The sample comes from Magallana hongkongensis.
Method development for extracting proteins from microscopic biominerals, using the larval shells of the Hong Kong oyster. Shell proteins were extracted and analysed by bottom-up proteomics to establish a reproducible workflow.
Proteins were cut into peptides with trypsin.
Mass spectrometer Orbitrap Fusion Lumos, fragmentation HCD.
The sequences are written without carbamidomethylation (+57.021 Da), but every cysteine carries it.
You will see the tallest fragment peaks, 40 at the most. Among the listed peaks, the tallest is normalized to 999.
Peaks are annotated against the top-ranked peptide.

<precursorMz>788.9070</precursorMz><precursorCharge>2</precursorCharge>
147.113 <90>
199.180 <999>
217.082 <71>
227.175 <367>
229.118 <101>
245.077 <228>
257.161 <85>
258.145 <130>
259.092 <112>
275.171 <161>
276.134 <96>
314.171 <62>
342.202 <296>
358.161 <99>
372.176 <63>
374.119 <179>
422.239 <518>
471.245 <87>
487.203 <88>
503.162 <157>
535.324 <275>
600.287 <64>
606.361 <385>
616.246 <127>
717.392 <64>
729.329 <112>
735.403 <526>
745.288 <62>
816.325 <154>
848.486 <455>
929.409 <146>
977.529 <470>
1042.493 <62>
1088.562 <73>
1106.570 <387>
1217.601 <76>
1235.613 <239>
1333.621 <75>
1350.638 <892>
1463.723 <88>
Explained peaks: 147.11 is y1 +K, 275.17 is y2 +Q, 422.24 is y3 +F, 535.32 is y4 +L, 606.36 is y5 +A, 735.40 is y6 +E, 848.49 is y7 +I, 977.53 is y8 +E, 1106.57 is y9 +E, 1235.61 is y10 +E, 1350.64 is y11 +D, 1463.72 is y12 +L, 227.18 is b2 +LL, 342.20 is b3 +D, 471.25 is b4 +E, 600.29 is b5 +E, 729.33 is b6 +E, 1042.49 is b9 +IEA, 257.16 is y2-H2O, 258.15 is y2-NH3, 717.39 is y6-H2O, 1088.56 is y9-H2O, 1217.60 is y10-H2O, 1333.62 is y11-NH3, 199.18 is a2, 217.08 is int(DE-CO), 229.12 is int(LD), 245.08 is int(DE), 259.09 is int(EE), 276.13 is int(FQ), 314.17 is int(IEA), 358.16 is int(LDE), 372.18 is int(EEI), 374.12 is int(DEE), 487.20 is int(LDEE), 503.16 is int(DEEE)
Top hit: LLDEEEIEALFQK
Probability: 0.99
Modified residues: none | Elemental formula: C71H113N15O25 | Precursor mass error: -2.4 ppm | Share of listed intensity explained: 94% | Cleavages seen: 12 of 12 | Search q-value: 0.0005 | Residues the ladder does not order: none